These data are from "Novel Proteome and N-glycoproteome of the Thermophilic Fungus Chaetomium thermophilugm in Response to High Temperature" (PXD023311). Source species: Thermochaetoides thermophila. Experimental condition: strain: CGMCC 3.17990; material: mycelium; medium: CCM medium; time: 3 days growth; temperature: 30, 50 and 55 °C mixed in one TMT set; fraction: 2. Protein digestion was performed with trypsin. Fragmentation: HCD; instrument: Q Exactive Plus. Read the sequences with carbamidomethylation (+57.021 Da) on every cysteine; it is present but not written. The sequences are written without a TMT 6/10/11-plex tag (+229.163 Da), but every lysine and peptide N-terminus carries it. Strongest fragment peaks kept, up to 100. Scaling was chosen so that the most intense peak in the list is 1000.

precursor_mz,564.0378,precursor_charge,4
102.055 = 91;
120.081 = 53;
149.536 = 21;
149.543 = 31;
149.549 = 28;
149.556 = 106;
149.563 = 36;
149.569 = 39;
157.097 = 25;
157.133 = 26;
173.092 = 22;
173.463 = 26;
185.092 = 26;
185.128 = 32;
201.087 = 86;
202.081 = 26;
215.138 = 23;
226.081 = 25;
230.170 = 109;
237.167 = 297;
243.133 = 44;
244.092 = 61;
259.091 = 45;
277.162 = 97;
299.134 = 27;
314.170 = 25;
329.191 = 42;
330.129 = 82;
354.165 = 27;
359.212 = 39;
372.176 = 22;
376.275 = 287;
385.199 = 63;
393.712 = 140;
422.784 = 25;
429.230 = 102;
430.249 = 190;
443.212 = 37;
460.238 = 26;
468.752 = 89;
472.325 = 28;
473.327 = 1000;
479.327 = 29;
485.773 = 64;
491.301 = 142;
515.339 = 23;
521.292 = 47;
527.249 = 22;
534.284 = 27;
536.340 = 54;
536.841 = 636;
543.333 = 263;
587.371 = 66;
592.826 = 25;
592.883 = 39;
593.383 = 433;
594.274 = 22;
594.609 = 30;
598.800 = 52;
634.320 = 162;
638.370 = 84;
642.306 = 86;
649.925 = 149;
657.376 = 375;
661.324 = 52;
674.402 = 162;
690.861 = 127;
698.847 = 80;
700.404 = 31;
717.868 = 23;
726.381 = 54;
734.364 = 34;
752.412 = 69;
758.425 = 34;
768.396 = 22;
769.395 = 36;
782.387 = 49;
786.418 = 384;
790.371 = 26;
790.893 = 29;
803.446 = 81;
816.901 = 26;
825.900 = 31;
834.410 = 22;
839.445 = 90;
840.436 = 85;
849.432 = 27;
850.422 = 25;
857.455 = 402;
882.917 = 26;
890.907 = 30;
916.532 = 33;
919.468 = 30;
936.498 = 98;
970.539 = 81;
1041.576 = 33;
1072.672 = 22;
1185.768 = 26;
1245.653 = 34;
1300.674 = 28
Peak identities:
y1 +K	376.275
y2 +P	473.327
y2²⁺	237.167
y3 +N	587.371
y4 +S	674.402
y5 +E	803.446
y6 +L	916.532
y9²⁺ +AE[Cation:Ca]E	642.306
y10²⁺ +L	698.847
y11²⁺ +A	734.364
b1 +E	359.212
b2 +A	430.249
b3 +L	543.333
b4 +N	657.376
b5 +E	786.418
b6 +A	857.455
b7 +L	970.539
b8 +A	1041.576
y4-NH3²⁺	329.191
y5-NH3²⁺	393.712
y12-NH3²⁺	790.371
b5-NH3	769.395
b6-H2O	839.445
b6-NH3	840.436
a3	515.339
a5	758.425
internal AL-CO	157.133
internal EA-CO	173.092
internal AL	185.128
internal EA	201.087
internal SN	202.081
internal EL-CO	215.138
internal NE-H2O	226.081
internal EL	243.133
internal NE	244.092
internal SNP	299.134
internal EAL	314.170
internal ELE-H2O	354.165
internal ELE	372.176
Imm-E	102.055
whole tag	230.170
Likeliest peptide: EALNEALAEELESNPK plus a calcium ion in place of two protons (+37.947 Da), site not determined
Match probability: 0.90